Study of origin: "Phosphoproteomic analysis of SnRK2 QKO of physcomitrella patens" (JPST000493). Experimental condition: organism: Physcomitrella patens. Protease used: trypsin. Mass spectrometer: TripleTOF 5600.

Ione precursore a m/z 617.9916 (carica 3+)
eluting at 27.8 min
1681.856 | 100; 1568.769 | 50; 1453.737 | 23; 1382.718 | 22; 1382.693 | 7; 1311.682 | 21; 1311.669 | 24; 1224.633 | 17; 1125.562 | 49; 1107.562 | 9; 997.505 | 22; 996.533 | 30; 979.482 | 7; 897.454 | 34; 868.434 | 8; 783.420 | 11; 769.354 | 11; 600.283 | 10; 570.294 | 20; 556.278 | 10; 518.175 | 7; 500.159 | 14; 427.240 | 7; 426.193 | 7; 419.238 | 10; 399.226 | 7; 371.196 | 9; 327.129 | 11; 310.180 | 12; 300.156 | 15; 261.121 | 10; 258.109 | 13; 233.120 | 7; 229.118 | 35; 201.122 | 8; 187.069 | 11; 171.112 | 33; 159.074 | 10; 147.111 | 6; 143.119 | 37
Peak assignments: y1 at 147.11 | y2 at 310.18 | y4 at 570.29 | y6 at 783.42 | y7 at 897.45 | y8 at 996.53 | y9 at 1125.56 | y10 at 1224.63 | y11 at 1311.67 | y12 at 1382.72 | y13 at 1453.74 | y14 at 1568.77 | y15 at 1681.86 | b2 at 171.11 | b4 at 399.23 | y8-NH3 at 979.48 | y9-H2O at 1107.56 | a2 at 143.12 | internal LD-CO at 201.12 | internal LD at 229.12 | internal DAA at 258.11 | internal PY at 261.12 | internal LDA at 300.16 | internal VNGR at 427.24
Proposed peptide: AVLDAASVEVNGRPYYK
ID confidence: 99%
Theoretical neutral mass: 1850.9527 Da
Precursor mass error: +0.2 ppm
Intensity explained: 77%
Bonds covered: 13 of 16
Termini: one end was not made by the enzyme